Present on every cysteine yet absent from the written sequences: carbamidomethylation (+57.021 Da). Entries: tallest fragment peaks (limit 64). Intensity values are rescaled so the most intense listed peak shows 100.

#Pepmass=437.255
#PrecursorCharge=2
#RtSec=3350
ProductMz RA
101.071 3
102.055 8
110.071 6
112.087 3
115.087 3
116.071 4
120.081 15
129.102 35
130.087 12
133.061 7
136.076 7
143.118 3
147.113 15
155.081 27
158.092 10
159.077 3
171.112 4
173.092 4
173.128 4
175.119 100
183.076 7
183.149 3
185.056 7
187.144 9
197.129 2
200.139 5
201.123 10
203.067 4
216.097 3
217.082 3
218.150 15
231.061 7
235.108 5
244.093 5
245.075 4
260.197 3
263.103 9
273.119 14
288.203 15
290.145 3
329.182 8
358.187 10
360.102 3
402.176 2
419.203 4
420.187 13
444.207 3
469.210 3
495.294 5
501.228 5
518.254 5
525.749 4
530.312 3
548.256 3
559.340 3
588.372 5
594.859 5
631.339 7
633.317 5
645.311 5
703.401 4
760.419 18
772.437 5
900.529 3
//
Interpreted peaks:
* 147.113 = y1 +K
* 260.197 = y2 +I
* 588.372 = y5 +SQL
* 703.401 = y6 +D
* 760.419 = y7 +G
* 171.112 = b2 +LG
* 501.228 = b5 +DSQ
* 129.102 = y1-18
* 130.087 = y1-17
* 143.118 = a2
* 101.071 = immonium Q
Proposed sequence: LGDSQLIK
Confidence in the match: 0.90
Other contenders: none found
Modified residues: none; Molecular formula: C38H68N10O13; Calculated mass: 872.4967 Da; Bonds covered: 6 of 7; Protein: RSE1/DDB1/CPSF1 first beta-propeller domain-containing protein (DPMN_006552, A0A9D4MUT1); Location: 328-335; Measured neutral mass: 872.495 Da

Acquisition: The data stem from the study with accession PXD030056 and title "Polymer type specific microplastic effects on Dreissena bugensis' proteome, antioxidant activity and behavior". The sample derives from Dreissena rostriformis bugensis. Sample conditions: material: digestive gland. Digestion of the proteins employed trypsin. Measurements were performed with Q Exactive HF-X as the instrument.